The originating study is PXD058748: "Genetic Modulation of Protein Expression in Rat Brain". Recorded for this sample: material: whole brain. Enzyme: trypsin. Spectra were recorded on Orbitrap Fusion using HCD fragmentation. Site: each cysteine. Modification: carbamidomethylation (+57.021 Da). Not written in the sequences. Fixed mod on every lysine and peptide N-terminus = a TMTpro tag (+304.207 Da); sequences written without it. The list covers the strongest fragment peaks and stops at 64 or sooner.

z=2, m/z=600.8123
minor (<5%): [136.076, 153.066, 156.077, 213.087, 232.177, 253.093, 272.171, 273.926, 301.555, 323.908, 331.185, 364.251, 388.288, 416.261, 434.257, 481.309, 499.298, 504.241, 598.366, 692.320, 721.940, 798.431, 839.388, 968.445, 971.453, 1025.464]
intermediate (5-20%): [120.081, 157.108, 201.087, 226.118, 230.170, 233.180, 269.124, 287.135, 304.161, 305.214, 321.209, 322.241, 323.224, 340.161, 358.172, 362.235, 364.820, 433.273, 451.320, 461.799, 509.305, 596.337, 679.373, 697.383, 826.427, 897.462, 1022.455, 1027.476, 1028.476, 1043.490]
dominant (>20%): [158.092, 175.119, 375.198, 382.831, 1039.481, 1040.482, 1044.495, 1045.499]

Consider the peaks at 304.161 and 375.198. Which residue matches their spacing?
A residue mass of 71.037, that of alanine (A), matches the observed gap of 71.037.

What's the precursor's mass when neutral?
1199.610 Da; that is (m/z − 1.00728) times 2.

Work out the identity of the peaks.
120.081: immonium F; 157.108: y1-H2O; 158.092: y1-NH3; 175.119: y1; 287.135: y2-NH3; 304.161: y2; 305.214: intact tag; 358.172: y3-NH3; 362.235: b1; 375.198: y3; 481.309: a2; 504.241: y4; 509.305: b2; 596.337: b3; 679.373: b4-H2O; 692.320: y6; 697.383: b4; 798.431: a5; 826.427: b5; 839.388: y7; 897.462: b6

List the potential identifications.
GFSTEAER
Match probability: 0.99

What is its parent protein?
Tetratricopeptide repeat protein 27 (Ttc27, D3ZTG2), residues 15 to 22 (not unique: other genes encoding it, 2).

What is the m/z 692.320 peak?
That peak, m/z 692.320, is y6: the last 6 residues (STEAER), charge 1+.

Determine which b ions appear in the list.
b1, b2, b3, b4, b5 and b6.